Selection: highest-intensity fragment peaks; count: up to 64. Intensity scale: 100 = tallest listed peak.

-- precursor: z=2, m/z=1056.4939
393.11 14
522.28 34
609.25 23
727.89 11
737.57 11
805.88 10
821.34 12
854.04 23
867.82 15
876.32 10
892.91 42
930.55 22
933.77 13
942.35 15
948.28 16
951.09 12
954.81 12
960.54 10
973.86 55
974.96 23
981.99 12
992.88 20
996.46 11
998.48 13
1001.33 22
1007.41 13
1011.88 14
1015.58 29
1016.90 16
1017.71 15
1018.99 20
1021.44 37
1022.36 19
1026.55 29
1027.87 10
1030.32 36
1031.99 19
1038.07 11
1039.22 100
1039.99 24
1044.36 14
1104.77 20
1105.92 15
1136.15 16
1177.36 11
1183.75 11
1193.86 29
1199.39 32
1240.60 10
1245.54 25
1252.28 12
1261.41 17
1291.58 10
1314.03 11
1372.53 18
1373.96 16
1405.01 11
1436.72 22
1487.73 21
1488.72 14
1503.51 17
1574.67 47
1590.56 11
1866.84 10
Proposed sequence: (ac)-SSSAM(ox)DAIVELVELSESMR - 0.90
Modifications: acetylation on the N-terminus and oxidation on M5 | Molecular formula: C86H146N22O35S2 | Monoisotopic mass: 2110.9762 Da | Error: -1.4 ppm | Explained intensity: 11% | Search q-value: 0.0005 | Observed mass: 2110.973 Da | Order taken from the database: S1-A7, V9-L14, S15-E16, S17-R19
Peak identities: y3 (393.11) | y4 or b5 (522.28) | y5 (609.25) | b8 (821.34) | y11 (1291.58) | b13-H2O (1372.53) | y12 (1405.01) | b15 or y14 (1590.56)

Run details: Protease for the digest: trypsin. How were the ions fragmented? By CID. Fragment tolerance: 0.5 m/z.